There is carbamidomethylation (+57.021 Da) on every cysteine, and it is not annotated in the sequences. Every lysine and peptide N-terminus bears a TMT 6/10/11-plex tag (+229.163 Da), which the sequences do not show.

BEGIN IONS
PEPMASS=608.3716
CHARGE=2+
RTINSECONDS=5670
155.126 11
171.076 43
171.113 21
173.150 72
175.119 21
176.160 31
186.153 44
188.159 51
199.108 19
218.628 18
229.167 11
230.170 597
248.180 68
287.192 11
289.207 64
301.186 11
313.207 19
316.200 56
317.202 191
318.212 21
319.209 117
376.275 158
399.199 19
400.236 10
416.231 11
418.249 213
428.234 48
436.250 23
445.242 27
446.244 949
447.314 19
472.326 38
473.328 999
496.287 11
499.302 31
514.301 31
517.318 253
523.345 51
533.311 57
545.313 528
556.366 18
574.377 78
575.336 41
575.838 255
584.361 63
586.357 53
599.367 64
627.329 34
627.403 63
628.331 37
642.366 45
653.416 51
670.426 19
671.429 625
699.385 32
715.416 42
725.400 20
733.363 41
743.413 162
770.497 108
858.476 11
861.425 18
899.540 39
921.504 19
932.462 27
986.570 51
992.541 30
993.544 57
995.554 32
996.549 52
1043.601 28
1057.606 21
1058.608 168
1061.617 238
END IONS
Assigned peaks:
internal PT-CO	171.113
internal PT	199.108
intact tag	230.170
a1	289.207
b1	317.202
y1	376.275
a2	418.249
b2-H2O	428.234
b2	446.244
y2	473.328
a3	517.318
b3	545.313
y3-H2O	556.366
y3	574.377
precursor-H2O²⁺	599.367
b4	642.366
y4-H2O	653.416
y4	671.429
a5	715.416
b5-H2O	725.400
b5	743.413
y5	770.497
y6	899.540
Best candidate: SEVPTPK 99%
Chemical formula: C49[13C]8H96N10[15N]2O16
Precursor error: +0.8 ppm
Explained intensity: 69%
Backbone bonds with an ion: 6 of 6
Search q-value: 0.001
Observed mass: 1214.729 Da
Specificity: one end was not made by the enzyme
Residues whose order the peaks leave open: none

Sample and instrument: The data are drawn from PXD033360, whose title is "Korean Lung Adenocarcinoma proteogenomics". Organism: Homo sapiens. Conditions of this sample: material: lung tissue; clinical group: never-smoker lung adenocarcinoma without EGFR or ALK alteration; extract: tryptic peptides, high-pH reversed-phase fraction, global proteome; fraction: 10. The proteins were cleaved with trypsin. Recorded with HCD fragmentation (instrument: Q Exactive).